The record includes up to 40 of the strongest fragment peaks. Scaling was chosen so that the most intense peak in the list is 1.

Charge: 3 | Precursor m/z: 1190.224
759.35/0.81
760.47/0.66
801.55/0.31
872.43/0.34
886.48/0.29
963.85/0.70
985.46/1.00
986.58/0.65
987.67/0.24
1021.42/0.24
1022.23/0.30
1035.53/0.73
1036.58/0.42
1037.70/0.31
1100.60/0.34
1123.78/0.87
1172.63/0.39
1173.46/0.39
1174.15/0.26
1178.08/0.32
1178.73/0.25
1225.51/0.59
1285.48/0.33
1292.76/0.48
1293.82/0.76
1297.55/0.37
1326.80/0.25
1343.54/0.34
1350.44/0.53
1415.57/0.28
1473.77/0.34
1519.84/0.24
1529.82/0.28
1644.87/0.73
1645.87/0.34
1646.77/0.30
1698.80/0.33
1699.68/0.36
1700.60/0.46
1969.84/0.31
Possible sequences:
- TPEVTC(+57.02)VVVDVSQDDPEVQ(+0.98)FTWYINNEQVR selected as M+1 | outside chance
- TPEVTC(+57.02)VVVDVSQ(+0.98)DDPEVQ(+0.98)FTWYINNEQVR | outside chance
- TPEVTC(+57.02)VVVDVSQDDPEVQ(+0.98)FTWYINN(+0.98)EQVR | outside chance
- TPEVTC(+57.02)VVVDVSQDDPEVQ(+0.98)FTWYIN(+0.98)NEQVR | outside chance
Measured neutral mass: 3567.650 Da (M+1 peak)
Marked peaks for the leading candidate: 759.35 (y6); 872.43 (y7); 886.48 (b8); 985.46 (b9 or b18(2+)); 1035.53 (y8); 1036.58 (y8+i); 1100.60 (b10); 1123.78 (b20(2+)); 1174.15 (b21(2+)); 1529.82 (b14); 1644.87 (b15); 1645.87 (b15+i); 1969.84 (b18)

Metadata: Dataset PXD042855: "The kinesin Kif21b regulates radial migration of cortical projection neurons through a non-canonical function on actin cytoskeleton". Biological source: Mus musculus. Proteolytic enzyme: trypsin. The measurements used Orbitrap Exploris 480 as the mass spectrometer and CID for fragmentation. Fragment tolerance: 0.5 m/z.